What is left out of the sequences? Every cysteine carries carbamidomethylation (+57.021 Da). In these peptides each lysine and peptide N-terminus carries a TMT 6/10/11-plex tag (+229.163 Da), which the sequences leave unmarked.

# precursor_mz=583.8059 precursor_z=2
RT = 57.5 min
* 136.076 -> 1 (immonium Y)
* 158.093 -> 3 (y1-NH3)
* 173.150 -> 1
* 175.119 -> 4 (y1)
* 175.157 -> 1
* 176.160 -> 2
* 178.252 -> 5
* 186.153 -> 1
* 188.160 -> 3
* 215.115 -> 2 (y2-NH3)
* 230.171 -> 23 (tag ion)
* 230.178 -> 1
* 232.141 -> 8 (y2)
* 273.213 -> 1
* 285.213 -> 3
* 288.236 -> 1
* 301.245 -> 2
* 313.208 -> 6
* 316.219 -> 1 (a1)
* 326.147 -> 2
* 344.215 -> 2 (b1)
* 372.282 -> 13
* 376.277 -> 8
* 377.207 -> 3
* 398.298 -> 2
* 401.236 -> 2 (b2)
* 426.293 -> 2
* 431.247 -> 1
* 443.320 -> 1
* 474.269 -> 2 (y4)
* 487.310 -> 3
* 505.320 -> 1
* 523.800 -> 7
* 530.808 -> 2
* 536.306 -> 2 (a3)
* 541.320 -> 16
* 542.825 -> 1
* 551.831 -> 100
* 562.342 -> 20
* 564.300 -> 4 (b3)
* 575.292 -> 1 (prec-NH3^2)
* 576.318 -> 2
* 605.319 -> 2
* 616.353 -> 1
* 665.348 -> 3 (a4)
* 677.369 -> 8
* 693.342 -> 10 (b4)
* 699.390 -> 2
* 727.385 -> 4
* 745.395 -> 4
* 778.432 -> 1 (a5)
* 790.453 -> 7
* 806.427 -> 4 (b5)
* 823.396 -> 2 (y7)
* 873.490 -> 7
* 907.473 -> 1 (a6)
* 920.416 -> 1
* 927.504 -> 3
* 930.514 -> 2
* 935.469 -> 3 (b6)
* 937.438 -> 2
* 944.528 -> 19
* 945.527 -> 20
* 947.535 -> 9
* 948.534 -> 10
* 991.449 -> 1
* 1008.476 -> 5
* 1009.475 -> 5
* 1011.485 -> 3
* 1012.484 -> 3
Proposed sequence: NGYELEGR
Estimated confidence: 90%
Modified residues: only the fixed ones | Error: +3.6 ppm | Explained intensity: 19% | Protein match: GCN5-related N-acetyltransferase (Dhaf_2123, B8FS21) | Stretches of unproven order: none

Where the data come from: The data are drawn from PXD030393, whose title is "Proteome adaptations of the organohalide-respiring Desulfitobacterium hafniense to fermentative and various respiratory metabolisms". Organism of origin: Desulfitobacterium hafniense DCB-2. Conditions of this sample: strain: DCB-2; material: cells; extract: OFF-Gel peptide fraction; fraction: 02. Peptides were produced with trypsin as the protease. Fragmentation was carried out by HCD, with Orbitrap Fusion Lumos as the instrument.